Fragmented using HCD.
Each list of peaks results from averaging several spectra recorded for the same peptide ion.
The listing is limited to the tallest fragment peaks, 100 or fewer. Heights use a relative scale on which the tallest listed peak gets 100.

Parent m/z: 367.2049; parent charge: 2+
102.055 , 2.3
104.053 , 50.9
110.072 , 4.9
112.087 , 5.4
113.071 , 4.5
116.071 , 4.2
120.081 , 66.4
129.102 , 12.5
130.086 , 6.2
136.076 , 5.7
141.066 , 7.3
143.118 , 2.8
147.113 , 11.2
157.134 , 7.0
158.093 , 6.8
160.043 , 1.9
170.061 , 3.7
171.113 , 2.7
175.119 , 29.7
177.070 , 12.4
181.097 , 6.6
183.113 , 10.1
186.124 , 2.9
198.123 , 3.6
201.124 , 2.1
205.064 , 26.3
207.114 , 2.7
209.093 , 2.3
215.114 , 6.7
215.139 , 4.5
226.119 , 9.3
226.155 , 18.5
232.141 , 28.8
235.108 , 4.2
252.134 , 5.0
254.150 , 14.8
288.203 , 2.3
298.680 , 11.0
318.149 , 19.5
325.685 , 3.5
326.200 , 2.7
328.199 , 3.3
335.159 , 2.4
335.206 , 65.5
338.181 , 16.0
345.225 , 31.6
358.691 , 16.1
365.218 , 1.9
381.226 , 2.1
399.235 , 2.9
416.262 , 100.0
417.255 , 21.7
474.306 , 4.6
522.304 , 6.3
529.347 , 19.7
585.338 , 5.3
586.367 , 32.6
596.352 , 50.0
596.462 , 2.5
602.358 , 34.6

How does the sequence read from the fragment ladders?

Since the precursor at m/z 367.2049 has charge 2+, its neutral mass is 732.395 Da.

y series (read from the C-terminus; start 19.018, water plus a proton):
y1 175.119: +156.101 = R
y2 232.141: +57.022 = G
y3 345.225: +113.084 = L/I
y4 416.262: +71.037 = A
y5 529.347: +113.085 = L/I
y6 602.358: +73.011 = G(+15.99)
Last y ion to MH+: 131.04 = M

b series from the N-terminal end, starting value H+ (1.007):
b2 205.064: +204.057 = a gap that could be C + T, or G + M(+15.99)
b3 318.149: +113.085 = L/I

We match the spectrum to MG(ox)LALGR, calculated mass 732.395 Da. Caveat: nothing in these steps tells L from I.

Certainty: firm
Fragment matches:
mz,ion
104.053,Imm-M
112.087,Imm-R-NH3
143.118,LG-CO internal
158.093,y1-NH3
171.113,LG internal
175.119,y1
177.070,a2
205.064,b2
215.114,y2-NH3
232.141,y2
318.149,b3
328.199,y3-NH3
345.225,y3
358.691,p-NH3²⁺
399.235,y4-NH3
416.262,y4
529.347,y5
585.338,y6-NH3
602.358,y6